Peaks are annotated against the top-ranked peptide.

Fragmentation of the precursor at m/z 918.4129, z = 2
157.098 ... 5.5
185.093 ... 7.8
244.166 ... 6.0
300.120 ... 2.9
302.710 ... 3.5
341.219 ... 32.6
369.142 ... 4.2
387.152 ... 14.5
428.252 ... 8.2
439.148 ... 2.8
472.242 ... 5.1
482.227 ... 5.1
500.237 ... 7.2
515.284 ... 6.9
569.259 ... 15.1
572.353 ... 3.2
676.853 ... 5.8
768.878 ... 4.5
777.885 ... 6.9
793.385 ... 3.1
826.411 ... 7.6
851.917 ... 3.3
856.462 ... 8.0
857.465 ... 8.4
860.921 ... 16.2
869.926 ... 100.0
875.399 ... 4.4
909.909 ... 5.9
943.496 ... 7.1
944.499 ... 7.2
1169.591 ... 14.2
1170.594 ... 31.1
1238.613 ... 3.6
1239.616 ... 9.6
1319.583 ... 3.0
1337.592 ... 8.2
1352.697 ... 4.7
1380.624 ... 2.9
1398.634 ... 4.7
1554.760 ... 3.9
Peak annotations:
- y3, 341.219
- b6-H3PO4, 569.259
- b4, 387.152
- y11, 1169.591
- y8 isotope, 857.465
- y4, 428.252
- y8, 856.462
- b2, 185.093
- b5, 500.237
- y9 isotope, 944.499
- y9, 943.496
- y5, 515.284
- y2, 244.166
- a2, 157.098
- a5, 472.242
- b5-H2O, 482.227
- b4-H2O, 369.142
- y12-H3PO4, 1238.613
- internal PSD, 300.120
Suggested sequence: SPSDLS(ph)PESPMLSSPPK (high, 99%)
Modified residues: phosphorylation on S6
Monoisotopic mass: 1834.8060 Da
Error: +2.9 ppm
Intensity explained: 42%
Cleavages seen: 10 of 16
Protein: Stathmin-3 (STMN3, Q9NZ72)
Order not fixed by the main ion series: S1-P2, S3-D4, P7-E8, P10-L12, P16-K17

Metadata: Sampled organism(s): Homo sapiens. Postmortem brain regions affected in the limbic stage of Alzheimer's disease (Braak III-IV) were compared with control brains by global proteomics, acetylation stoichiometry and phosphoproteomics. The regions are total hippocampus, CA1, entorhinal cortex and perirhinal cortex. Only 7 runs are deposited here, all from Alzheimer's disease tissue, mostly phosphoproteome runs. Proteolytic enzyme: trypsin. MS2 spectra: HCD, acquired on Q Exactive HF.